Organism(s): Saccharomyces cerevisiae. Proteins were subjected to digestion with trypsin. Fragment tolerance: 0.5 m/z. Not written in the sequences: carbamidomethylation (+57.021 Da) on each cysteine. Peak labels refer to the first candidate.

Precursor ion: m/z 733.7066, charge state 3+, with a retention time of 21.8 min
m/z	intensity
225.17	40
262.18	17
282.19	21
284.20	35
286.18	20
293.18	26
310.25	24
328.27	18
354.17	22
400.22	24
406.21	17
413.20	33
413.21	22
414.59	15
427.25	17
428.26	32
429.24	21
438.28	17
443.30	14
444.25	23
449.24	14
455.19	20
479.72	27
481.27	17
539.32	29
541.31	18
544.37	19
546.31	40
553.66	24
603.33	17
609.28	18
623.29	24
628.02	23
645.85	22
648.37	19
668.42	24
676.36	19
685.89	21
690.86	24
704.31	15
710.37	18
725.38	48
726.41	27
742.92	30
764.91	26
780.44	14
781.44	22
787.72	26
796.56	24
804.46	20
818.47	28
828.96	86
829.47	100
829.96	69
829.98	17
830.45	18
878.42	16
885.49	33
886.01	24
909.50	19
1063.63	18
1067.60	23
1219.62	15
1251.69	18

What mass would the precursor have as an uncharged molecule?
Subtract 1.00728 from the m/z and multiply the result by 3: 2198.098 Da.

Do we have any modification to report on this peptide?
Negative.

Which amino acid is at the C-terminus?
Lysine [K].

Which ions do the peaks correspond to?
{"y2": 284.20, "y3": 413.20, "y4": 541.31, "b6-NH3": 623.29, "y11++": 645.85, "y5": 704.31, "y14++": 780.44, "y15++": 828.96, "y16++": 885.49, "b9": 909.50, "y10": 1219.62}

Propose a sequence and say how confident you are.
- VNDTLPPTAALMSAIYQEHK - 0.99

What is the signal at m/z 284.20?
The signal at m/z 284.20 is annotated y2: the last 2 residues (HK), charge 1+.